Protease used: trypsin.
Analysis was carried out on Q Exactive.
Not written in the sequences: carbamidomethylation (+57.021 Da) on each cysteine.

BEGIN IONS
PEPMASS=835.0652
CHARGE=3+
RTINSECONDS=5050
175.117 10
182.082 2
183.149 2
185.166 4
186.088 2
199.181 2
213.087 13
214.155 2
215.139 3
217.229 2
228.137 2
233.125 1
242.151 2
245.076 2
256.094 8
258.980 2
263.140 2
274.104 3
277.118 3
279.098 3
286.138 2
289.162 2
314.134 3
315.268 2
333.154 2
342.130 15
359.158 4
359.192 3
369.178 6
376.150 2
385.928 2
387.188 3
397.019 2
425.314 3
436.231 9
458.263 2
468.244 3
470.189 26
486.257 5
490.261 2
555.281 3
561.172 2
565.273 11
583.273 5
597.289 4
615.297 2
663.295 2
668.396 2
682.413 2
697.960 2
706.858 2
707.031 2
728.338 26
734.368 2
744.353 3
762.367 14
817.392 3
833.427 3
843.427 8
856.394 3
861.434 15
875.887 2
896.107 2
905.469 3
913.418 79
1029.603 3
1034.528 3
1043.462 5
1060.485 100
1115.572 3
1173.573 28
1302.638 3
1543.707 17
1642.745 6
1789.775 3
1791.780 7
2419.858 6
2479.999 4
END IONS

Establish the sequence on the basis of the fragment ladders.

The neutral mass of the precursor (m/z 835.0652, 3+) is 2502.174 Da.

The y ions, taken from the C-terminus, build up from water plus a proton (19.018):
y1 175.117: +156.099 = R
y2 289.162: +114.045 = N
y3 436.231: +147.069 = F
y4 565.273: +129.042 = E
y5 728.338: +163.065 = Y
y6 856.394: +128.056 = Q
y7 913.418: +57.024 = G
y8 1060.485: +147.067 = F
y9 1173.573: +113.088 = L/I
y(n) 1642.745: +469.172 = a stretch of undetermined residues
Intact peptide (MH+) less the final y ion: 860.44 = a stretch of undetermined residues

b ions read from the N-terminal end; the starting point is a proton (1.007):
b(n) 274.104: +273.097 = tentatively C(+57.02) + L/I, or S + W, order unknown
b(n) 387.188: +113.084 = L/I
b(n) 486.257: +99.069 = V
b(n) 615.297: +129.040 = E
b(n) 762.367: +147.070 = F
b(n) 861.434: +99.067 = V

Partial sequence: {273.097}LVEFV{469.172}LFGQYEFNR. Leu and Ile weigh the same, so both are written L.

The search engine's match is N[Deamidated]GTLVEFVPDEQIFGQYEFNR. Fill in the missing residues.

- N[Deamidated]GT: calculated 273.096, observed 273.097
- PDEQ: calculated 469.181, observed 469.172
Peptide mass: 2502.170 Da (calculated).

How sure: 99%
Ions assigned: 175.117 = y1, 289.162 = y2, 436.231 = y3, 565.273 = y4, 728.338 = y5, 856.394 = y6, 913.418 = y7, 1060.485 = y8, 1173.573 = y9, 1642.745 = y13, 274.104 = b3, 387.188 = b4, 486.257 = b5, 615.297 = b6, 762.367 = b7, 861.434 = b8, 1043.462 = y8-NH3, 256.094 = b3-H2O, 369.178 = b4-H2O, 468.244 = b5-H2O, 597.289 = b6-H2O, 744.353 = b7-H2O, 843.427 = b8-H2O, 359.192 = a4, 458.263 = a5, 734.368 = a7, 186.088 = int. GQ, 213.087 = int. PD, 214.155 = int. QI-CO, 215.139 = int. TL, 242.151 = int. QI, 245.076 = int. DE, 277.118 = int. EF, 333.154 = int. FGQ, 342.130 = int. PDE, 470.189 = int. PDEQ, 583.273 = int. PDEQI